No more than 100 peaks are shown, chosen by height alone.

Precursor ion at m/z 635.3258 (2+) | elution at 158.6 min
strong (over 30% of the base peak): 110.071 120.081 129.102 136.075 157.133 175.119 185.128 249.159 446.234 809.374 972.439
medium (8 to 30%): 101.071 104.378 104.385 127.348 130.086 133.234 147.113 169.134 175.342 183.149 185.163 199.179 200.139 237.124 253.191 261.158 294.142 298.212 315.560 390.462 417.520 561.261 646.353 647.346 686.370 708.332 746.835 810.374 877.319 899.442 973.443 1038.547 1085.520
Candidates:
1. ALLYTFDAAER, 0.99
Modified residues: none | Molecular formula: C58H88N14O18 | Theoretical neutral mass: 1268.6401 Da | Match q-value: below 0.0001 | Protein match: Transcriptional regulator, IclR family, C-terminal domain protein (L490_0105, A0ABR4RJK2) | Protein positions: 162-172 | Neutral mass: 1268.637 Da | Order not shown by the fragments: A1-L2, A8-E10
Identified fragments: 120.081: immonium F, 136.075: immonium Y, 157.133: a_2, 175.119: y_1, 185.128: b_2, 298.212: b_3, 446.234: y_4, 561.261: y_5, 708.332: y_6, 809.374: y_7, 810.374: y_7 isotope, 972.439: y_8, 973.443: y_8 isotope, 1085.520: y_9

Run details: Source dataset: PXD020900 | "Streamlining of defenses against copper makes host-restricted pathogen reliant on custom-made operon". The origin of the sample is Bordetella bronchiseptica. The sample: material: cells; medium: Stainer-Scholte medium. For digestion, trypsin was used. Spectrometer: Q Exactive.